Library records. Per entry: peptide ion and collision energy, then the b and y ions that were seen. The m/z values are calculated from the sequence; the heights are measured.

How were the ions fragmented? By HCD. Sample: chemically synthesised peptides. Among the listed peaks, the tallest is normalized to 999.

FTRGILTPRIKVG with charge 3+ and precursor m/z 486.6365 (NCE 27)
175.108 171 y2
249.123 9 b2
288.169 15 b5(2+)
303.203 16 y3
335.224 75 y6(2+)
344.711 26 b6(2+)
385.748 40 y7(2+)
395.235 82 b7(2+)
405.224 16 b3
442.290 16 y8(2+)
521.811 49 b9(2+)
527.343 12 y10(2+)
572.388 9 y5
575.330 109 b5
578.353 28 b10(2+)
642.401 999 b11(2+)
655.917 18 y12(2+)
669.441 255 y6
688.414 136 b6
691.935 31 b12(2+)
770.488 48 y7
789.462 50 b7
883.572 11 y8

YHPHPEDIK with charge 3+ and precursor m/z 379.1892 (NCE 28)
147.113 562 y1
260.197 999 y2
268.124 143 b4(2+)
301.130 894 b2
301.163 223 y5(2+)
375.224 113 y3
418.219 415 y7(2+)
438.685 470 b7(2+)
486.749 119 y8(2+)
504.266 93 y4
535.241 214 b4
601.319 708 y5

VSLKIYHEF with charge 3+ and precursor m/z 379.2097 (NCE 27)
166.086 158 y1
187.108 78 b2
295.129 71 y2
418.719 584 y6(2+)
421.250 35 b7(2+)
432.188 383 y3
475.261 177 y7(2+)
485.771 13 b8(2+)
518.777 999 y8(2+)
595.251 364 y4
708.335 538 y5
836.430 616 y6
841.493 14 b7